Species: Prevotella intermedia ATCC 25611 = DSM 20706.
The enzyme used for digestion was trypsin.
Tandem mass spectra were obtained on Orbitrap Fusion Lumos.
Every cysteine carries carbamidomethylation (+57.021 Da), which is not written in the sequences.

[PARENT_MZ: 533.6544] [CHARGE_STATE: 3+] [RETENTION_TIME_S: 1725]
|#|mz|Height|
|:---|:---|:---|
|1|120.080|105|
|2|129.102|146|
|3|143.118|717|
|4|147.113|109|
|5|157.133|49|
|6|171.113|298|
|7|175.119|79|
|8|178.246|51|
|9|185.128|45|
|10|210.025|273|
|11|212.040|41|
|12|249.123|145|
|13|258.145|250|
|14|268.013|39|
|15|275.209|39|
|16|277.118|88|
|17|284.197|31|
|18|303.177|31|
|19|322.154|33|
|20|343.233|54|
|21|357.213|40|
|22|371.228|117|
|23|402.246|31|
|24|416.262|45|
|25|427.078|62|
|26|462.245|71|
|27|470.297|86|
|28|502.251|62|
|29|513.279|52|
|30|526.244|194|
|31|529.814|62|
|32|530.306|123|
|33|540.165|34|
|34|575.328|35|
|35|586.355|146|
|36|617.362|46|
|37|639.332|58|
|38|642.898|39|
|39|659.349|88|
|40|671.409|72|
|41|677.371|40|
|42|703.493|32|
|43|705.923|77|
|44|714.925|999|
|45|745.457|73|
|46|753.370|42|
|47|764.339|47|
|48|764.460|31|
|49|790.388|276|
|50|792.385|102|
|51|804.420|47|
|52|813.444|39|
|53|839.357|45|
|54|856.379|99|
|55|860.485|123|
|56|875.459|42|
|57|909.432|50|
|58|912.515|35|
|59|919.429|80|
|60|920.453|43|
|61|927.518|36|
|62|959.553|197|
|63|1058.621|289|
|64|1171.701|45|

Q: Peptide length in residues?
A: Residues: 15.

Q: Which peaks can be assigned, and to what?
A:
129.102: y1-H2O
143.118: a2
147.113: y1
171.113: b2
258.145: b3
275.209: y2
284.197: internal GLI
357.213: internal KDL
371.228: internal SGLI
529.814: y9(2+)
586.355: y10(2+)
617.362: y5
642.898: y11(2+)
671.409: y12(2+)
705.923: y13-H2O(2+)
714.925: y13(2+)
745.457: y6
764.460: y14(2+)
860.485: y7
959.553: y8
1058.621: y9
1171.701: y10

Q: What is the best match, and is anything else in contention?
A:
* AVSGLIVVDKDLNKK, probability 99%
Likely co-fragmented peptide: FEMEQNLR (2+, m/z 533.75): y1 175.119, b2 277.118, y3 402.246, y4 530.306, y5 659.349, y6 790.388, y7 919.429